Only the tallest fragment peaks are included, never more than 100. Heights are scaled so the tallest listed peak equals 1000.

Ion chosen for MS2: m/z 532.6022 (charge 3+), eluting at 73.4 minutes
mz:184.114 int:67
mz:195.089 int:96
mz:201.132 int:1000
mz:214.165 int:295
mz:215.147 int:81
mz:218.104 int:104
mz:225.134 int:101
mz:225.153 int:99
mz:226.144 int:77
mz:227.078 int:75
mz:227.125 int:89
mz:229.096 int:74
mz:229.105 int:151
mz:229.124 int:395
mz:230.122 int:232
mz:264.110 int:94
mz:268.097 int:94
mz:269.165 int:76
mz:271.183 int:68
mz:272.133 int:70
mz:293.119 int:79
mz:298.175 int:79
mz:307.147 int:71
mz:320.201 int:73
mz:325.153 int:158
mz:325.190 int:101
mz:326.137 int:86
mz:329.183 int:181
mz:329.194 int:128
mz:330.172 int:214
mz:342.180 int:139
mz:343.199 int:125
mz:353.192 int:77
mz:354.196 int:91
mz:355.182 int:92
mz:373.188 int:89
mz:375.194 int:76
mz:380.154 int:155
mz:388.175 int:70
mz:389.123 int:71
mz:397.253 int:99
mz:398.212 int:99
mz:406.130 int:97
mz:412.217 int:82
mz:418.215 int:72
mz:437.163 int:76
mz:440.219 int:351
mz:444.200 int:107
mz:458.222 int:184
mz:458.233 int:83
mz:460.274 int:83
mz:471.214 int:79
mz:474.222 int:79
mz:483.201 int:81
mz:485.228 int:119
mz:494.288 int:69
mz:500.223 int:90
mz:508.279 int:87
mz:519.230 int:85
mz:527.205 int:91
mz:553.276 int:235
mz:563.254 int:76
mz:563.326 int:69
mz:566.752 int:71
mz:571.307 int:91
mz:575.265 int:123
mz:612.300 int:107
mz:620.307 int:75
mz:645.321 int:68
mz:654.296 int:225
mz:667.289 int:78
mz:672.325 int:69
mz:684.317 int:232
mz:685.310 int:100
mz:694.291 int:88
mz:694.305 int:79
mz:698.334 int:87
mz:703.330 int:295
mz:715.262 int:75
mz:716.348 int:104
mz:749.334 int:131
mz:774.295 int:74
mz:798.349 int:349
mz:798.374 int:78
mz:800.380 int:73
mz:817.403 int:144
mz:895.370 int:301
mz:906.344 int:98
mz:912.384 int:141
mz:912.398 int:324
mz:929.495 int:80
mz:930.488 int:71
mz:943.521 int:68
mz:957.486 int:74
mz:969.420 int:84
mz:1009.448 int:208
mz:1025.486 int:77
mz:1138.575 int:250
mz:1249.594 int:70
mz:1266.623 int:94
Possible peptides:
  DLTQLLNNMRSQY (very high, 99%)
Mods: none | Monoisotopic mass: 1594.7773 Da | Mass error: +4.6 ppm | Intensity explained: 25% | Neutral mass: 1594.785 Da | Peptide ends: one end was not made by the enzyme | Order taken from the database: D1-T3, R10-Y13
Identified fragments: y4 at 553.28, y5 at 684.32, y6 at 798.35, y7 at 912.40, y8 at 1025.49, y9 at 1138.58, y10 at 1266.62, b3 at 330.17, b4 at 458.22, b5 at 571.31, y5-NH3 at 667.29, y7-NH3 at 895.37, y10-NH3 at 1249.59, b4-H2O at 440.22, internal LTQ-H2O at 325.19, internal LNN at 342.18, internal LTQ at 343.20

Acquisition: Experimental condition: organism: adeno-associated virus (recombinant vector); strain: AAV serotype 5; material: purified recombinant AAV vector preparation. Digestion of the proteins employed Asp-N. MS instrument: timsTOF fleX MALDI-2.